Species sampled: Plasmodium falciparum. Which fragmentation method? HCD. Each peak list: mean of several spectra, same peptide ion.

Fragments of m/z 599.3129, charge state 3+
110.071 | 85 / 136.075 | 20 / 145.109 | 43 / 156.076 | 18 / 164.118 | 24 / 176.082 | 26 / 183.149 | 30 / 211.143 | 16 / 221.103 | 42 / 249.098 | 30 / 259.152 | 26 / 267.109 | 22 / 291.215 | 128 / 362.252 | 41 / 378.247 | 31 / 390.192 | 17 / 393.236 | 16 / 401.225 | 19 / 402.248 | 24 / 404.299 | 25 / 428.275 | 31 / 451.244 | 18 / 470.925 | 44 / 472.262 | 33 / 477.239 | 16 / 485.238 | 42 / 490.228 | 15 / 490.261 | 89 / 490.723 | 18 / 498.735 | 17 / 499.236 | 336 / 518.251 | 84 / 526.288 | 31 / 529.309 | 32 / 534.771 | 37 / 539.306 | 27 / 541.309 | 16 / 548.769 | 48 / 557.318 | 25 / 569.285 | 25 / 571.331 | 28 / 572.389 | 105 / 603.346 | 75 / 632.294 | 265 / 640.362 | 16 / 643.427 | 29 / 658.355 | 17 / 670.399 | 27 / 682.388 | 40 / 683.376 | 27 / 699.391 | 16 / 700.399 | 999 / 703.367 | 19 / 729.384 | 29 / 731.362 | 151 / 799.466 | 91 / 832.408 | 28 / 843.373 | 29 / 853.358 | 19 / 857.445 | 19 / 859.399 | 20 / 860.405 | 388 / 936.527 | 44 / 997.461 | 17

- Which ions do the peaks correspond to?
  490.261 is y4, 603.346 is y5 +L, 700.399 is y6 +P, 799.466 is y7 +V, 936.527 is y8 +H, 259.152 is b1 +[iTRAQ4plex]-N, 390.192 is b2 +M, 518.251 is b3 +Q, 632.294 is b4 +N, 731.362 is b5 +V, 860.405 is b6 +E, 997.461 is b7 +H, 499.236 is b7(2+), 548.769 is b8(2+) +V, 682.388 is y6-18, 683.376 is y6-17, 843.373 is b6-17, 490.228 is b7-18(2+), 490.723 is b7-17(2+), 703.367 is a5, 832.408 is a6, 183.149 is internal PL-28, 211.143 is internal PL, 249.098 is internal EH-18, 267.109 is internal EH, 526.288 is internal PLSLD, 110.071 is Imm-H, 145.109 is cleaved tag

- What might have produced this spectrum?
  - [iTRAQ4plex]-NMQNVEHVPLSLDR - 99%

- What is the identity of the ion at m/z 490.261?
  m/z 490.261 = y4; the last 4 residues (SLDR), charge 1+.